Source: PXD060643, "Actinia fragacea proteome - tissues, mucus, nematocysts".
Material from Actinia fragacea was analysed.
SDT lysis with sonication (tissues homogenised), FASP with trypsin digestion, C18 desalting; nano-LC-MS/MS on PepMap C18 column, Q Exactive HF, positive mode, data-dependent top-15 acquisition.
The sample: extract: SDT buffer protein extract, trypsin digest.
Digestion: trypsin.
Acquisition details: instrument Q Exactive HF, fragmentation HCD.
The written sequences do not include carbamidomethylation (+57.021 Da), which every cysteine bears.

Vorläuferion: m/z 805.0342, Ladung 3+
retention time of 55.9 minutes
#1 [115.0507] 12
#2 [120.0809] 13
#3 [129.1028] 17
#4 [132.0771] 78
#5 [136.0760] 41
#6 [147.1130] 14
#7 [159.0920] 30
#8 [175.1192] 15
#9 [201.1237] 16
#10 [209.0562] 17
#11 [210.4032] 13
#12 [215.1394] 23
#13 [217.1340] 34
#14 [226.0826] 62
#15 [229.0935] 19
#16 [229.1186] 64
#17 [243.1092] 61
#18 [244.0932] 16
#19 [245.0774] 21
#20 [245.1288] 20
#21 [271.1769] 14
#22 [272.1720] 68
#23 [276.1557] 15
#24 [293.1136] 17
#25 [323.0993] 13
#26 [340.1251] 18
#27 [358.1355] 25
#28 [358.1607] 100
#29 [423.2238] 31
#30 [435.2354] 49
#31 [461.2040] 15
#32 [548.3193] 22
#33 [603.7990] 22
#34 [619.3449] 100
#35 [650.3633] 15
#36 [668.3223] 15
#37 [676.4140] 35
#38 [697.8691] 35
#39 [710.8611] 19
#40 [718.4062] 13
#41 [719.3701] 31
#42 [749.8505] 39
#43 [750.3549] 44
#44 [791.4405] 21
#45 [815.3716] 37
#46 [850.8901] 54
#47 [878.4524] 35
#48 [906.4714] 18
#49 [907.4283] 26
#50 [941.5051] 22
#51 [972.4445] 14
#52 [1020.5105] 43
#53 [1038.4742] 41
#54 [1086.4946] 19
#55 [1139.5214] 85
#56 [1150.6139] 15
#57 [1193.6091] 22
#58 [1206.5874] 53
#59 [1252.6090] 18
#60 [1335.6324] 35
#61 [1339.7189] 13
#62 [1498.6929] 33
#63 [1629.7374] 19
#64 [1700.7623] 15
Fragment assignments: y1 +R at 175.12; y2 +P at 272.17; y3 +Y at 435.24; y4 +L at 548.32; y5 +K at 676.41; y6 +D at 791.44; y7 +D at 906.47; y8 +N at 1020.51; y9 +W at 1206.59; y9++ at 603.80; y10 +E at 1335.63; y10++ at 668.32; y11 +Y at 1498.69; y11++ at 749.85; y12 +M at 1629.74; y12++ at 815.37; y13 +A at 1700.76; y13++ at 850.89; y14++ +L at 907.43; b2 +NQ at 243.11; b2-NH3 at 226.08; b3-NH3 at 340.13; internal NN at 229.09; internal NE at 244.09; internal YE at 293.11; internal NNE at 358.14; Y immonium at 136.08; W immonium at 159.09; y11++ iso1 at 750.35
First choice: NQNNELAMYEWNDDKLYPR, 0.99
Monoisotopic mass: 2412.0805 Da | Mass error: +0.1 ppm | Share of listed intensity explained: 48% | Protein: Chitinase-3-like protein 1 (LOC116288313, A0A6P8H3L0) | Precursor neutral mass: 2412.081 Da | Specificity: one end was not made by the enzyme